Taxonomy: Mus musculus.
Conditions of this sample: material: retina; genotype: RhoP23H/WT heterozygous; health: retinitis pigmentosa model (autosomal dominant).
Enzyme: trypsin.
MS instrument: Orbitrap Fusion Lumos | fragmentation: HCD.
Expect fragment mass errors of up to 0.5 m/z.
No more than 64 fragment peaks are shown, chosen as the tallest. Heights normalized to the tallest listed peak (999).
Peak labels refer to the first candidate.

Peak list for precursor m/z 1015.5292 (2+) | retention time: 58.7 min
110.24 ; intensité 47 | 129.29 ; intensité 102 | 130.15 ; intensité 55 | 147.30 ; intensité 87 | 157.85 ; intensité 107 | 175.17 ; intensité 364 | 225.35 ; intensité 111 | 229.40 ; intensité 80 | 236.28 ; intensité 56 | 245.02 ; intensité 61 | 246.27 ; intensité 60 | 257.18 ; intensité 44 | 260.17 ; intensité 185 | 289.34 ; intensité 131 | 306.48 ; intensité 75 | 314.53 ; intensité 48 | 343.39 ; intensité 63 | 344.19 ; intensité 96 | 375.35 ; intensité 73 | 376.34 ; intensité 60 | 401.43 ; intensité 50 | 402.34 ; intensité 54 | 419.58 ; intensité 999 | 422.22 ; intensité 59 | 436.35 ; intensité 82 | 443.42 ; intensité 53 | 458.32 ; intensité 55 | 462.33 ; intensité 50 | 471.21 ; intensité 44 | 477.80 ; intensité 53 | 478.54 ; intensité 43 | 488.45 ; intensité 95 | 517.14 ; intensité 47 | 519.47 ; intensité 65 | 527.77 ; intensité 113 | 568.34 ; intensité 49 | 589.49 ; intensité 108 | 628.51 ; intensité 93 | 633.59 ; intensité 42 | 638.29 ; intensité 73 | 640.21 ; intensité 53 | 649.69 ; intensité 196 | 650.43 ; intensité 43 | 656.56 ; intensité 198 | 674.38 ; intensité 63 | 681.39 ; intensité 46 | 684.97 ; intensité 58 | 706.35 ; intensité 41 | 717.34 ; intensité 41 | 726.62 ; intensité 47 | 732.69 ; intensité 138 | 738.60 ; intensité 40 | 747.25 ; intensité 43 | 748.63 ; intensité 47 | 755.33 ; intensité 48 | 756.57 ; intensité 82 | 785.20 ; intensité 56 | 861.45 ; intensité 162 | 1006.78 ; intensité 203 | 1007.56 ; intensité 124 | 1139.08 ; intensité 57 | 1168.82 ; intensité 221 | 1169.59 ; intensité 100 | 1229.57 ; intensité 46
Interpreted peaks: 175.17 y1, 306.48 y2, 419.58 y3, 633.59 y5, 732.69 y6, 861.45 y7, 527.77 b9(2+), 1168.82 b10, 649.69 b11(2+), 289.34 y2-NH3, 401.43 y3-H2O, 402.34 y3-NH3, 738.60 b6-NH3, 129.29 a1
Peptide call: RLQQTQAQVDEVVDIMR picked at isotope +1
Conf.: moderate
Runners-up: none